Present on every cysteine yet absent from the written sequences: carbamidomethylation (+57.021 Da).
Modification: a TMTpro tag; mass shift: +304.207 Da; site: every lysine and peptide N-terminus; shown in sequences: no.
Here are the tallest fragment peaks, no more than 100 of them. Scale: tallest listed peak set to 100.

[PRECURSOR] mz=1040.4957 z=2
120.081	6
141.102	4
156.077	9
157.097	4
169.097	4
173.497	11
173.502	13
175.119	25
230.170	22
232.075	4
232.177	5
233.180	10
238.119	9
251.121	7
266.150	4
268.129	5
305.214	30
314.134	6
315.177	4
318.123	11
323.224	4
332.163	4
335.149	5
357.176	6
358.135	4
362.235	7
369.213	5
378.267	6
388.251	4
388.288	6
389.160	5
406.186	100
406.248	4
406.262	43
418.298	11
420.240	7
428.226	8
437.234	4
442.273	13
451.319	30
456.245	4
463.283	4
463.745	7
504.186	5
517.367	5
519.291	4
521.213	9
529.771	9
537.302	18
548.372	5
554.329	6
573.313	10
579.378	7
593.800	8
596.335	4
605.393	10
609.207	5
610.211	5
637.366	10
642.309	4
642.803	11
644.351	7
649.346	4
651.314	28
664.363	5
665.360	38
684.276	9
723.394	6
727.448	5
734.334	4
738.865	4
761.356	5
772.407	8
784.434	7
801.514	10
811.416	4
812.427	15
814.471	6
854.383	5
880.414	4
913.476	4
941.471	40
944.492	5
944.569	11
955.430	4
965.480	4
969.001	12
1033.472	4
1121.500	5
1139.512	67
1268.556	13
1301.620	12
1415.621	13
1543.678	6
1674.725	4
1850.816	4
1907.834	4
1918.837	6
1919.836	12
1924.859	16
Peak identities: 175.12 [y1+]; 335.15 [y2+]; 406.19 [y3+]; 521.21 [y4+]; 684.28 [y5+]; 854.38 [y7+]; 955.43 [y8+]; 1139.51 [y10+]; 1268.56 [y11+]; 1415.62 [y12+]; 1543.68 [y13+]; 1674.73 [y14+]; 406.26 [b1+]; 537.30 [b2+]; 665.36 [b3+]; 812.43 [b4+]; 941.47 [b5+]; 318.12 [y2-NH3+]; 389.16 [y3-NH3+]; 504.19 [y4-NH3+]; 1121.50 [y10-H2O+]; 519.29 [b2-H2O+]; 378.27 [a1+]; 637.37 [a3+]; 784.43 [a4+]; 913.48 [a5+]; 232.08 [int AC]; 314.13 [int EPS]; 357.18 [int PSTA]; 456.25 [int PSTAV]; 120.08 [immonium F]; 305.21 [cleaved tag]
Suggested sequence: TMQFEPSTAVYDACR
Confidence: secure
Modifications: only the fixed ones | Precursor error: +2.0 ppm | Intensity explained: 51% | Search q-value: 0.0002 | Measured neutral mass: 2078.977 Da | Residues whose order the peaks leave open: P6-S7, A9-V10

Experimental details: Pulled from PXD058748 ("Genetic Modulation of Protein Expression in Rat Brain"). Species of origin: Rattus norvegicus. The peptides result from digestion with trypsin. Spectra were acquired by HCD fragmentation; the instrument was Orbitrap Fusion.